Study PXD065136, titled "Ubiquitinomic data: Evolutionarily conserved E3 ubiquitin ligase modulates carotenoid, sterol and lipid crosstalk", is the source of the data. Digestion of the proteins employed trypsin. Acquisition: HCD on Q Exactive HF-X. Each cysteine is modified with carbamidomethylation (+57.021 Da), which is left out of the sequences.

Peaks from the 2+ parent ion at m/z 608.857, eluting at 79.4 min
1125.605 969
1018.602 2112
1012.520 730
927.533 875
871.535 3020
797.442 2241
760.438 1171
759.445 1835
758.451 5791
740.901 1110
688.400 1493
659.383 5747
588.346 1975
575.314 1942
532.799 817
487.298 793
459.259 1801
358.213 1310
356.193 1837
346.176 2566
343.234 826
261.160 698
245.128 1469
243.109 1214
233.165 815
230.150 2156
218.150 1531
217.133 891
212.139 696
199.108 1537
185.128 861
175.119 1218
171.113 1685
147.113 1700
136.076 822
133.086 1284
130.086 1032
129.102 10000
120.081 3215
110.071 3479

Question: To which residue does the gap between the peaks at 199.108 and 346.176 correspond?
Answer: The gap amounts to 147.068; the matching residue is phenylalanine (F) at residue mass 147.068.

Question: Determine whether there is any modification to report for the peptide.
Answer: No, there is none to report.

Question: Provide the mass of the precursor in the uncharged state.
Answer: Computed: 1215.699 Da. Method: (m/z − 1.00728) × 2.

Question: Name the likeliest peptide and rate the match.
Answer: TPFLVATAVAAR (prob. 0.99)

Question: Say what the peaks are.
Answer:
| m/z | ion |
|---|---|
| 758.451 | y8 |
| 659.383 | y7 |
| 120.081 | imm(F) |
| 871.535 | y9 |
| 346.176 | b3 |
| 1018.602 | y10 |
| 588.346 | y6 |
| 459.259 | b4 |
| 171.113 | a2 |
| 199.108 | b2 |
| 245.128 | internal-PF |
| 358.213 | internal-PFL |
| 175.119 | y1 |
| 217.133 | internal-PF-CO |
| 233.165 | internal-FL-CO |
| 487.298 | y5 |
| 261.160 | internal-FL |